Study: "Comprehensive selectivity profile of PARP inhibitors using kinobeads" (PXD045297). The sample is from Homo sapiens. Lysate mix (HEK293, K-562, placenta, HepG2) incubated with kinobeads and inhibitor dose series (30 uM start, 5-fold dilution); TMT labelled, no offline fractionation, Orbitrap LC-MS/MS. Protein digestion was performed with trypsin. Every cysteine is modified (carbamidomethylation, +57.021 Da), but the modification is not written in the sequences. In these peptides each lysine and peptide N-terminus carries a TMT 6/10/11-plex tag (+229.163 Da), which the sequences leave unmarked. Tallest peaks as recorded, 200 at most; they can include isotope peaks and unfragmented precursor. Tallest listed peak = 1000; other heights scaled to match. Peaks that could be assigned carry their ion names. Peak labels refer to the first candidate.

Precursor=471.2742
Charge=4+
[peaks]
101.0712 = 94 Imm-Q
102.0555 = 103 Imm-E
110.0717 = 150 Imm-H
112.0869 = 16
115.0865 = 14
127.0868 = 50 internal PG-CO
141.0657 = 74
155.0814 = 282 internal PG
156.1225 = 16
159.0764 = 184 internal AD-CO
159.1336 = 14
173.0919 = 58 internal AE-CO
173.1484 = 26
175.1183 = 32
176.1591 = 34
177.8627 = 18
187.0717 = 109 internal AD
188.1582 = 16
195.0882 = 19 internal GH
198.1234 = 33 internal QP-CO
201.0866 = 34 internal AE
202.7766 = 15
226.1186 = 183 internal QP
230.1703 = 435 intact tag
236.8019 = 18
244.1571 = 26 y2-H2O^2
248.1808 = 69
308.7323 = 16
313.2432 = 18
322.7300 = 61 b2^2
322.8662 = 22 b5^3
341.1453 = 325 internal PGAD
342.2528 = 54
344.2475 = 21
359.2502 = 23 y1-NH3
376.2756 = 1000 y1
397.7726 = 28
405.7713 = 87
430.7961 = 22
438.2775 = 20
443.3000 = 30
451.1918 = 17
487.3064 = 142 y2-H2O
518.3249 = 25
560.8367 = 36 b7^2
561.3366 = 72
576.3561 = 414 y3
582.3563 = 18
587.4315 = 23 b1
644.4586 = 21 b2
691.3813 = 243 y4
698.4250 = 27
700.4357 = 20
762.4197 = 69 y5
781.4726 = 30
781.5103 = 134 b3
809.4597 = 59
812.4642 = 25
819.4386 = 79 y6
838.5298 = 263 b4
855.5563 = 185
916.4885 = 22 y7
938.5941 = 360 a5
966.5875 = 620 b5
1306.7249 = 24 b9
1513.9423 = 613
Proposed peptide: KGHGQPGADAEK (prob. 99%)
PTMs: only the fixed ones
Molecular formula: C73[13C]12H139N20[15N]3O24
Theoretical neutral mass: 1881.0677 Da
Precursor mass error: -0.0 ppm
Share of listed intensity explained: 76%
Cleavages seen: 10 of 11
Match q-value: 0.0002
Protein's organism: Homo sapiens
Precursor neutral mass: 1881.068 Da